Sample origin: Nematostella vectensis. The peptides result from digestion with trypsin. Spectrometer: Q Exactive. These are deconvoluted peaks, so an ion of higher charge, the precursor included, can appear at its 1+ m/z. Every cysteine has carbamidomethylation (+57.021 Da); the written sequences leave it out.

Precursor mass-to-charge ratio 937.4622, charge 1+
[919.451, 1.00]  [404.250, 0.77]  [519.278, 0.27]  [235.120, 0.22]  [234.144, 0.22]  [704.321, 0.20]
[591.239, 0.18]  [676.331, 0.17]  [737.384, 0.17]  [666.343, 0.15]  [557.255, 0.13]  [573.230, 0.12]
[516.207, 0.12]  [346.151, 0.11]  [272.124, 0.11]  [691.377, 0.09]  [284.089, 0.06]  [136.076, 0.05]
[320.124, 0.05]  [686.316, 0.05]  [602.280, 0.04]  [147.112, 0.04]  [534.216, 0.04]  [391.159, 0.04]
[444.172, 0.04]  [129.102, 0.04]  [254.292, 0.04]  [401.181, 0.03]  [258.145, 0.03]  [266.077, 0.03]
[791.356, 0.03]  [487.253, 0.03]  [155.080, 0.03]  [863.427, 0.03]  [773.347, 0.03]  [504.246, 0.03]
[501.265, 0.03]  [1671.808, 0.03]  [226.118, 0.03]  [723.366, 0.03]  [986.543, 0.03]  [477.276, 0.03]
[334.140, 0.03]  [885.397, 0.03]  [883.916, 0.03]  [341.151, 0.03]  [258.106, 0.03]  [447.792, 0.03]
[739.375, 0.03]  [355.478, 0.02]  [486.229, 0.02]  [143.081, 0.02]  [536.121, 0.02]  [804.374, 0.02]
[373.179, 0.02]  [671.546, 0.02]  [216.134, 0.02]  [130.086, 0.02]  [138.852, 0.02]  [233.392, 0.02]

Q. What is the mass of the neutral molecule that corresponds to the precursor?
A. Taking the proton mass 1.00728 off the m/z and then multiplying by 1 gives 936.455 Da.

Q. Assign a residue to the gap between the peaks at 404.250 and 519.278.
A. Measured gap 115.028 versus residue mass 115.027: a match to aspartate (D).

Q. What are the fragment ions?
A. y1+ +K at 147.112, y2+ +S at 234.144, y4+ +GI at 404.250, y5+ +D at 519.278, y6+ +F at 666.343, y7+ +A at 737.384, b3+ +EAA at 272.124, b5+ +FD at 534.216, b6+ +G at 591.239, b7+ +I at 704.321, b8+ +S at 791.356, y1-H2O+ at 129.102, y2-H2O+ at 216.134, y5-H2O+ at 501.265, b4-H2O+ at 401.181, b5-H2O+ at 516.207, b6-H2O+ at 573.230, b7-H2O+ at 686.316, b8-H2O+ at 773.347, a7+ at 676.331, precursor-H2O+ at 919.451, int AA at 143.081, int GIS at 258.145, int FDG at 320.124, int AFD at 334.140, int AFDG at 391.159

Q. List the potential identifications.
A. EAAFDGISK, high

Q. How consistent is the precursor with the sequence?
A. Theoretical m/z 937.4625; mass error -0.4 ppm.

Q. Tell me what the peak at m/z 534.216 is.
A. m/z 534.216 = b5+; the first 5 residues (EAAFD), charge 1+.